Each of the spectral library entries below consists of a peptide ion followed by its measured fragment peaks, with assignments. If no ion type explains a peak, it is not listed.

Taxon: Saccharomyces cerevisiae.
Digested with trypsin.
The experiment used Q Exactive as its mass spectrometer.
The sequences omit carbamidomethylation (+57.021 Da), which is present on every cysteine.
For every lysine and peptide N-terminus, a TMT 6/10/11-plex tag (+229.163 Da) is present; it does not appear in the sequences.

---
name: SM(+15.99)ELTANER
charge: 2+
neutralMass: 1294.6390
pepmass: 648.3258
msms:
- [112.087, 3, "R-NH3 immonium"]
- [158.093, 5, "y(1)-NH3"]
- [175.119, 26, "y(1)"]
- [230.171, 33, "whole tag"]
- [287.135, 3, "y(2)-NH3"]
- [289.208, 13, "a(1)"]
- [304.162, 3, "y(2)"]
- [317.203, 10, "b(1)"]
- [400.241, 3, "b(2)-CH4SO"]
- [401.178, 4, "y(3)-NH3"]
- [489.243, 5, "y(4)"]
- [529.283, 12, "b(3)-CH4SO"]
- [590.291, 3, "y(5)"]
- [593.282, 4, "b(3)"]
- [616.329, 100, "precursor-CH4SO++"]
- [642.368, 10, "b(4)-CH4SO"]
- [703.375, 9, "y(6)"]
- [743.414, 9, "b(5)-CH4SO"]
- [807.415, 2, "b(5)"]
- [814.458, 5, "b(6)-CH4SO"]
- [832.417, 5, "y(7)"]
- [915.455, 7, "y(8)-CH4SO"]
- [928.495, 5, "b(7)-CH4SO"]
- [1057.538, 3, "b(8)-CH4SO"]
Match probability: 99%

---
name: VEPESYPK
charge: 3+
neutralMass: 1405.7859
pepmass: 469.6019
msms:
- [136.076, 100, "Y immonium"]
- [230.171, 70, "whole tag"]
- [237.168, 26, "y(2)++"]
- [301.244, 13, "a(1)"]
- [329.239, 27, "b(1)"]
- [376.277, 47, "y(1)"]
- [430.285, 6, "a(2)"]
- [458.282, 41, "b(2)"]
- [473.329, 67, "y(2)"]
- [555.335, 4, "b(3)"]
- [656.383, 9, "a(4)"]
- [684.378, 16, "b(4)"]
- [743.414, 7, "a(5)"]
- [753.400, 17, "b(5)-H2O"]
- [771.410, 12, "b(5)"]
Match probability: 99%